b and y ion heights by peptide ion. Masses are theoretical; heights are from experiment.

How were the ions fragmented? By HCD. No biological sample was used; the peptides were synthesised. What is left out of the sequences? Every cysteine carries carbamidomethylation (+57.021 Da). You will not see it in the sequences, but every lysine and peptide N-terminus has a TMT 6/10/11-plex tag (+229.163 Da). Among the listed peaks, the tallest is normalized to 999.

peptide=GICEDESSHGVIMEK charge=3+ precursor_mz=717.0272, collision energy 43
287.192, 140 [b1]
376.276, 999 [y1]
400.276, 330 [b2]
505.318, 430 [y2]
560.306, 200 [b3]
622.774, 140 [b9++]
636.359, 539 [y3]
651.285, 160 [b10++]
689.349, 210 [b4]
749.443, 410 [y4]
804.376, 759 [b5]
905.533, 220 [y6]
933.419, 380 [b6]
1020.451, 260 [b7]
1107.483, 270 [b8]

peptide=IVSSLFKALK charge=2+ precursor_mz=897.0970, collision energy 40
343.254, 999 [b1]
376.276, 649 [y1]
442.323, 539 [b2]
489.360, 330 [y2]
529.355, 300 [b3]
532.865, 40 [y5++]
560.397, 470 [y3]
589.407, 70 [y6++]
616.387, 420 [b4]
617.402, 240 [b7++]
632.923, 50 [y7++]
652.921, 170 [b8++]
676.439, 120 [y8++]
709.463, 80 [b9++]
725.974, 90 [y9++]
729.471, 390 [b5]
876.539, 350 [b6]
917.655, 280 [y4]
1064.723, 270 [y5]
1177.807, 100 [y6]
1233.797, 390 [b7]
1264.839, 200 [y7]
1304.834, 240 [b8]
1351.871, 390 [y8]
1417.918, 120 [b9]
1450.940, 300 [y9]

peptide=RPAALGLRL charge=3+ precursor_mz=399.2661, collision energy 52
132.102, 121 [y1]
193.639, 310 [b1++]
277.684, 431 [b3++]
288.203, 396 [y2]
313.203, 465 [b4++]
321.719, 34 [y6++]
369.745, 138 [b5++]
386.271, 327 [b1]
398.256, 155 [b6++]
401.287, 52 [y3]
458.309, 999 [y4]
483.324, 69 [b2]
554.361, 258 [b3]
571.393, 86 [y5]
625.398, 190 [b4]
642.430, 69 [y6]
713.467, 52 [y7]
738.482, 34 [b5]
795.504, 34 [b6]
810.520, 17 [y8]

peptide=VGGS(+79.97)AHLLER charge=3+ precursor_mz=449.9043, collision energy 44
175.119, 999 [y1]
304.162, 210 [y2]
329.239, 400 [b1]
334.198, 110 [y5++]
369.716, 20 [y6++]
386.260, 260 [b2]
417.246, 699 [y3]
443.282, 320 [b3]
530.330, 909 [y4]
667.389, 90 [y5]
738.426, 10 [y6]

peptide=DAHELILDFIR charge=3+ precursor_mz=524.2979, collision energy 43
175.119, 310 [y1]
277.150, 969 [b3++]
288.203, 50 [y2]
341.672, 999 [b4++]
345.197, 400 [b1]
398.214, 210 [b5++]
416.234, 919 [b2]
435.271, 519 [y3]
550.298, 200 [y4]
553.293, 500 [b3]
568.811, 10 [b8++]
663.382, 340 [y5]
682.336, 210 [b4]
776.466, 220 [y6]
795.420, 40 [b5]
889.551, 100 [y7]
1018.593, 40 [y8]

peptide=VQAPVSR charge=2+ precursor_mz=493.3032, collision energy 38
175.119, 969 [y1]
229.640, 50 [y4++]
262.151, 90 [y2]
329.239, 340 [b1]
457.297, 500 [b2]
458.272, 180 [y4]
528.334, 999 [b3]
625.387, 70 [b4]
657.368, 340 [y6]
724.456, 320 [b5]
811.488, 200 [b6]

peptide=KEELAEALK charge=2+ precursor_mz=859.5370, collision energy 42
376.276, 999 [y1]
489.360, 270 [y2]
515.321, 100 [b5++]
560.397, 310 [y3]
579.842, 190 [b6++]
587.428, 310 [b1]
615.361, 50 [b7++]
671.903, 40 [b8++]
689.440, 100 [y4]
716.471, 250 [b2]
760.477, 100 [y5]
845.513, 420 [b3]
873.561, 60 [y6]
958.597, 190 [b4]
1002.603, 110 [y7]
1029.635, 220 [b5]
1131.646, 70 [y8]
1158.677, 360 [b6]
1229.714, 140 [b7]
1342.798, 50 [b8]

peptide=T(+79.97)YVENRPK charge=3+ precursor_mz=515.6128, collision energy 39
237.168, 130 [y2++]
315.218, 20 [y3++]
372.240, 999 [y4++]
376.276, 220 [y1]
411.184, 120 [b1]
436.761, 120 [y5++]
473.328, 909 [y2]
486.295, 160 [y6++]
536.755, 40 [b6++]
567.827, 340 [y7++]
574.248, 30 [b2]
673.316, 70 [b3]
802.359, 60 [b4]
1134.647, 10 [y7]

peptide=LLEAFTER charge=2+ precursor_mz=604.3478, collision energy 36
175.119, 999 [y1]
304.162, 80 [y2]
343.254, 609 [b1]
405.209, 40 [y3]
456.338, 320 [b2]
552.278, 70 [y4]
585.381, 659 [b3]
623.315, 509 [y5]
656.418, 799 [b4]
752.357, 250 [y6]
803.486, 490 [b5]
865.441, 569 [y7]
904.534, 250 [b6]
1033.577, 290 [b7]

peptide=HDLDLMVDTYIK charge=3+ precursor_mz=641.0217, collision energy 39
241.632, 20 [b2++]
298.174, 40 [b3++]
355.687, 919 [b4++]
367.229, 80 [b1]
376.276, 999 [y1]
412.229, 509 [b5++]
477.749, 100 [b6++]
482.256, 170 [b2]
489.360, 919 [y2]
527.284, 10 [b7++]
584.797, 40 [b8++]
595.340, 70 [b3]
652.423, 300 [y3]
710.367, 849 [b4]
753.471, 170 [y4]
823.451, 529 [b5]
868.498, 200 [y5]
954.492, 260 [b6]
967.566, 50 [y6]
1053.560, 30 [b7]
1168.587, 30 [b8]

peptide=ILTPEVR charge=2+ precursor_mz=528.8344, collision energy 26
175.119, 120 [y1]
274.187, 969 [y2]
343.254, 100 [b1]
456.338, 80 [b2]
500.283, 30 [y4]
557.386, 150 [b3]
601.330, 20 [y5]
714.414, 110 [y6]
783.481, 999 [b5]
882.550, 120 [b6]

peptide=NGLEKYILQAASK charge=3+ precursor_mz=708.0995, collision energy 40
344.213, 222 [b1]
376.276, 500 [y1]
401.235, 148 [b2]
463.308, 462 [y2]
500.813, 426 [b5++]
514.319, 148 [b3]
534.345, 481 [y3]
582.345, 999 [b6++]
605.382, 611 [y4]
638.887, 759 [b7++]
643.361, 240 [b4]
695.429, 389 [b8++]
733.441, 407 [y5]
740.469, 111 [y9++]
759.458, 426 [b9++]
794.977, 185 [b10++]
804.990, 55 [y10++]
830.495, 111 [b11++]
846.525, 555 [y6]
861.532, 37 [y11++]
874.011, 74 [b12++]
890.043, 74 [y12++]
959.609, 185 [y7]
1000.619, 74 [b5]
1122.672, 185 [y8]
1163.682, 111 [b6]
1276.767, 74 [b7]
1389.851, 55 [b8]
1517.909, 19 [b9]